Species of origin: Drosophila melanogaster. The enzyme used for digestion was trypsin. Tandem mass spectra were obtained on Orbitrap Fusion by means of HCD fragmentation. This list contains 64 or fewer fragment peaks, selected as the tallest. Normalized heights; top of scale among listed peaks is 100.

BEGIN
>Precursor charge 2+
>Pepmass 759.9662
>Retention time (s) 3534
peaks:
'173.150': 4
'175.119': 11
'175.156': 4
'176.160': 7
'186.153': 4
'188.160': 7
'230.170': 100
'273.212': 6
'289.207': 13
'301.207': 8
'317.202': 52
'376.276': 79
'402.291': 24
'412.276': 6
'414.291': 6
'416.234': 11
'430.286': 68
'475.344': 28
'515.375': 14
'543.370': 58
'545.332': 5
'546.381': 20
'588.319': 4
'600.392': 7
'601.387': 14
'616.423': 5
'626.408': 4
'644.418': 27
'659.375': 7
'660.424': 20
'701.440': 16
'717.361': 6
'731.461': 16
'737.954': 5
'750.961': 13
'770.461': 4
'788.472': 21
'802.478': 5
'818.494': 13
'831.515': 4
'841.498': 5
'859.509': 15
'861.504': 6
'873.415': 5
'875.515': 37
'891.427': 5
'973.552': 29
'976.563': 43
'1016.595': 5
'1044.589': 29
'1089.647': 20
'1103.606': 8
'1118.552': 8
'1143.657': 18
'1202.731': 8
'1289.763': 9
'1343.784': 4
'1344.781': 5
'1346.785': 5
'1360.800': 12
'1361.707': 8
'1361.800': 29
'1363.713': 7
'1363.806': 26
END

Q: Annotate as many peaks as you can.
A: 376.276 = y1 +K(tmt), 475.344 = y2 +V, 546.381 = y3 +A, 660.424 = y4 +N, 731.461 = y5 +A, 818.494 = y6 +S, 875.515 = y7 +G, 976.563 = y8 +T, 1089.647 = y9 +L, 545.332 = y9++, 1202.731 = y10 +L, 317.202 = b1 +(tmt)-S, 430.286 = b2 +L, 543.370 = b3 +L, 644.418 = b4 +T, 701.440 = b5 +G, 788.472 = b6 +S, 859.509 = b7 +A, 973.552 = b8 +N, 1044.589 = b9 +A, 1143.657 = b10 +V, 412.276 = b2-H2O, 626.408 = b4-H2O, 770.461 = b6-H2O, 841.498 = b7-H2O, 289.207 = a1, 402.291 = a2, 515.375 = a3, 616.423 = a4, 831.515 = a7, 1016.595 = a9, 750.961 = parent-H2O++, 230.170 = whole tag

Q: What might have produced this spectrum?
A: (tmt)-SLLTGSANAVK(tmt)
Reliability: secure
Probable second peptide in the scan: (tmt)-ADTAESSLNIIR [z=2] - 175.119 = y1, 416.234 = b2, 588.319 = b4, 717.361 = b5, 802.478 = y7, 891.427 = b7, 1103.606 = y10, 1118.552 = b9